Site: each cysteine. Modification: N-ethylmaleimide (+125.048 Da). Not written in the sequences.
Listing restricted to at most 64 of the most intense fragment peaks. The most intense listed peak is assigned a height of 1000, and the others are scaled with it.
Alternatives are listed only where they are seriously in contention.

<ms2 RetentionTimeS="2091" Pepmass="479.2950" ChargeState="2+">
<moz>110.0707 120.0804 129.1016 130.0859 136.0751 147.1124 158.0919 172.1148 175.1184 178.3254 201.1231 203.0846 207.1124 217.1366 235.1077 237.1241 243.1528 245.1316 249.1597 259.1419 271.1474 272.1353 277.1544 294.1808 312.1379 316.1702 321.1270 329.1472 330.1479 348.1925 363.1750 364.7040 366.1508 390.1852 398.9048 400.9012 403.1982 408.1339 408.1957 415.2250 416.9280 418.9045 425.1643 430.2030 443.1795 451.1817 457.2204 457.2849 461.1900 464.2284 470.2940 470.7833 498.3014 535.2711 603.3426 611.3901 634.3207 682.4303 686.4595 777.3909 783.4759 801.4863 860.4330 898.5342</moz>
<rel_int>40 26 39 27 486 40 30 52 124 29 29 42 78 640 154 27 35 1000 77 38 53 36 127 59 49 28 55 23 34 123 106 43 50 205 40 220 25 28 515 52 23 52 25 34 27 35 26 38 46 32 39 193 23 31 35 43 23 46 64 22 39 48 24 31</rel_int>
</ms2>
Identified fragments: 175.1184: y1 +R, 686.4595: y6, 801.4863: y7 +D, 272.1353: b2 +RD, 498.3014: b4 +LI, 611.3901: b5 +I, 682.4303: b6 +A, 783.4759: b7 +T, 158.0919: y1-NH3, 259.1419: y2-NH3, 470.2940: prec-H2O(2+), 470.7833: prec-NH3(2+)
Leading candidate: RDLIIATR [0.90]
Mods: none
Precursor error: -1.3 ppm
Share of listed intensity explained: 12%
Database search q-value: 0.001
Measured neutral mass: 956.575 Da

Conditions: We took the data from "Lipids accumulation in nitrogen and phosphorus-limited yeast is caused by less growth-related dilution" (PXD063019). Species listed for the study: Yarrowia lipolytica and Rhodotorula toruloides. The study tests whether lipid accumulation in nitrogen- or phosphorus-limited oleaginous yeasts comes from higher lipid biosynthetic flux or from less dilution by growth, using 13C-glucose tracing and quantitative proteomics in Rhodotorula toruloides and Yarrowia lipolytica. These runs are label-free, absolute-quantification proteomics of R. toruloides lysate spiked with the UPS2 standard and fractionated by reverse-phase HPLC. Recorded for this sample: strain: IFO0880; material: cells; method: label-free data-dependent acquisition, Orbitrap Fusion Lumos. Digestion enzyme: trypsin. The spectra were recorded with HCD fragmentation.